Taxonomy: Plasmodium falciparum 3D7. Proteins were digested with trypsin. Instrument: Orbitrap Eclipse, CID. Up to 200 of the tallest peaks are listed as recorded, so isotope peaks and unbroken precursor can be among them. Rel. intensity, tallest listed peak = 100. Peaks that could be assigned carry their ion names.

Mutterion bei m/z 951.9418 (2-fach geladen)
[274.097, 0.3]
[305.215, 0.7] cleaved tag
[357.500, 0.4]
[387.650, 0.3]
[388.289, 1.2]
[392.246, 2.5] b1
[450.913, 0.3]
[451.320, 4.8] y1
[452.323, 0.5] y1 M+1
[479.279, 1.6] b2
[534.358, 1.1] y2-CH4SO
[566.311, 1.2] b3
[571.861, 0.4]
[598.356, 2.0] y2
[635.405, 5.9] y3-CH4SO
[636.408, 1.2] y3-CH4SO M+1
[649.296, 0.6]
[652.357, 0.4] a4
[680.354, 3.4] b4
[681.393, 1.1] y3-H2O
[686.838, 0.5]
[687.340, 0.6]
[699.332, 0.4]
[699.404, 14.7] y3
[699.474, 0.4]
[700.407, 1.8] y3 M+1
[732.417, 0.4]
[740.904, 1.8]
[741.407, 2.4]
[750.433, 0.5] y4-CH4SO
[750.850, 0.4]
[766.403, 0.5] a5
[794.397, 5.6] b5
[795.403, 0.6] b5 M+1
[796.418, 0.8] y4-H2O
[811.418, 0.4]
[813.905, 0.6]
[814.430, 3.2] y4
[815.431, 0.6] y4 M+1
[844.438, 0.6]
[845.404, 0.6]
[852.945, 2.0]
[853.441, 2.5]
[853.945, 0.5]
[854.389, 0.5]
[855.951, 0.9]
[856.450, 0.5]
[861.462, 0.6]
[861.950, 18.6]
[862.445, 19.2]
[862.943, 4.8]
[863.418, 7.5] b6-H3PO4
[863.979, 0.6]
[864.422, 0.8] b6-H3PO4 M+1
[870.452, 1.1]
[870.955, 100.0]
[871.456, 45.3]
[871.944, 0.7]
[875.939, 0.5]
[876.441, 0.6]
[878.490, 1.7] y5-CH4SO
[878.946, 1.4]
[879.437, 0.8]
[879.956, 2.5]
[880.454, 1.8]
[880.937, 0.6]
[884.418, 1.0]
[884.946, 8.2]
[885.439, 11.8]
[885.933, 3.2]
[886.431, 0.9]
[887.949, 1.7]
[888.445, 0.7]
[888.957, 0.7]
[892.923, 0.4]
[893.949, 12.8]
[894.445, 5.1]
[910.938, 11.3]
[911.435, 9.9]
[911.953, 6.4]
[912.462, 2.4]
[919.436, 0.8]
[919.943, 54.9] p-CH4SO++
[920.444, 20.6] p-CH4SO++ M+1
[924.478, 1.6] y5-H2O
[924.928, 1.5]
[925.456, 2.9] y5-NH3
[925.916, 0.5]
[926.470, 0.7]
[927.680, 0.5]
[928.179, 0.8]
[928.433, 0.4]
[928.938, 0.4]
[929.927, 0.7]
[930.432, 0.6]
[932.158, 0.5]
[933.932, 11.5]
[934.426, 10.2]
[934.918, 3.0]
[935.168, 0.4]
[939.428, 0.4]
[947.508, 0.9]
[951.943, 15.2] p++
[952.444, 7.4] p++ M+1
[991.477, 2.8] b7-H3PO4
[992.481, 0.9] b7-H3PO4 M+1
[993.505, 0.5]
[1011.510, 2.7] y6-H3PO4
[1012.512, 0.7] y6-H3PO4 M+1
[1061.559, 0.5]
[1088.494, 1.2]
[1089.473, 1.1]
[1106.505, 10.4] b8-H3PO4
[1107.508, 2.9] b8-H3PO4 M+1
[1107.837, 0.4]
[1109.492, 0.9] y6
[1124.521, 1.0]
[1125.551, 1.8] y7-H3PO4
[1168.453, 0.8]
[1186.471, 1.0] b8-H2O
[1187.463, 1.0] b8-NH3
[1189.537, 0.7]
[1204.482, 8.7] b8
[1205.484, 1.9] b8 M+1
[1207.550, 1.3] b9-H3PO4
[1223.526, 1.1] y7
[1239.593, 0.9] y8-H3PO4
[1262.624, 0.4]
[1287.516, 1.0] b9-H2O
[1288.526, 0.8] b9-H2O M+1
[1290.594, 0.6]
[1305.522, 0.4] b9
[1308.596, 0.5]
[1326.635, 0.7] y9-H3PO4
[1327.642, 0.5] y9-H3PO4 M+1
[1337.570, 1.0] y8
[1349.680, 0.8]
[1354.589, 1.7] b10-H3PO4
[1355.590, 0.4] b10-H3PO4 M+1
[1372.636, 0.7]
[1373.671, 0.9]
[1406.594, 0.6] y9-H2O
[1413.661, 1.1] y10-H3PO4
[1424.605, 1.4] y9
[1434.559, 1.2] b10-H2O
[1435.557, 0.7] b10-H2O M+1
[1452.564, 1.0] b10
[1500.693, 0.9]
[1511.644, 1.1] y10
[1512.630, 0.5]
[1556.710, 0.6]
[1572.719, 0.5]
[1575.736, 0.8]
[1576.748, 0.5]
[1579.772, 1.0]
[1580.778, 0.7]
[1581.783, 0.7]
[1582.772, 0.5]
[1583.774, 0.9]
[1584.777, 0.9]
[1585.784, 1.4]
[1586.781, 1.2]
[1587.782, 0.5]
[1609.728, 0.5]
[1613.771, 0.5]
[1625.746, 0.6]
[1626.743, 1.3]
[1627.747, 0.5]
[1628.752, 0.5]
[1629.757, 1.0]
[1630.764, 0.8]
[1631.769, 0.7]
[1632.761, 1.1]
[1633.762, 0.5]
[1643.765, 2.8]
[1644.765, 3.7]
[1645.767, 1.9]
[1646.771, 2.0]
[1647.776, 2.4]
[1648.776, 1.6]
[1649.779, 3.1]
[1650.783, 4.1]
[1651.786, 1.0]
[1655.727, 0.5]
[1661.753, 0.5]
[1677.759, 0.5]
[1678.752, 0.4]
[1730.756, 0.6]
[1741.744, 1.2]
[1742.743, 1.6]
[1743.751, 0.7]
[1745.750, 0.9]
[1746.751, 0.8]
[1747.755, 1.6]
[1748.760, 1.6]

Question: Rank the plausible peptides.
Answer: [TMTpro]-SSSNNS[Phospho]QDTM[Oxidation]K[TMTpro], very strong